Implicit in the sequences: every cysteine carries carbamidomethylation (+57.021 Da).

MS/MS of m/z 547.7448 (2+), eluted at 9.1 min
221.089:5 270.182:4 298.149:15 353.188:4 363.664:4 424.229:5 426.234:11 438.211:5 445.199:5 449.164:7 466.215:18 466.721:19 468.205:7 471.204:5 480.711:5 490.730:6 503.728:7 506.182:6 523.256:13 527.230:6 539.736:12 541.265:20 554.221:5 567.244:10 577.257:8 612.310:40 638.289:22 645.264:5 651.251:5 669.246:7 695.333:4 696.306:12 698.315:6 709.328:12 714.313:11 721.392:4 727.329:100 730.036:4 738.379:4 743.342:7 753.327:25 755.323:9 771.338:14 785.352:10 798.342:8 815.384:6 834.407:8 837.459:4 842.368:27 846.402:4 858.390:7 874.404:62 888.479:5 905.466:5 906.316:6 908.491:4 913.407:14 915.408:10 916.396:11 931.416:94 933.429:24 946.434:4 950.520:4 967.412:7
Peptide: YGFDADKHAA (very strong, 99%)
Modifications: none | Chemical formula: C49H67N13O16 | Calculated mass: 1093.4829 Da | Backbone bonds with an ion: 7 of 9 | Order not shown by the fragments: H8-A10
Fragment assignments: 221.09 (b2) | 298.15 (y3) | 449.16 (FDAD internal) | 466.22 (y9++) | 466.72 (y9++ iso1) | 523.26 (y5-H2O) | 541.27 (y5) | 554.22 (b5) | 612.31 (y6) | 651.25 (b6-H2O) | 669.25 (b6) | 709.33 (y7-H2O) | 727.33 (y7) | 874.40 (y8) | 913.41 (y9-H2O) | 916.40 (b8-H2O) | 931.42 (y9)

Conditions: Protein digestion was performed with trypsin. The experiment used timsTOF Pro as its mass spectrometer.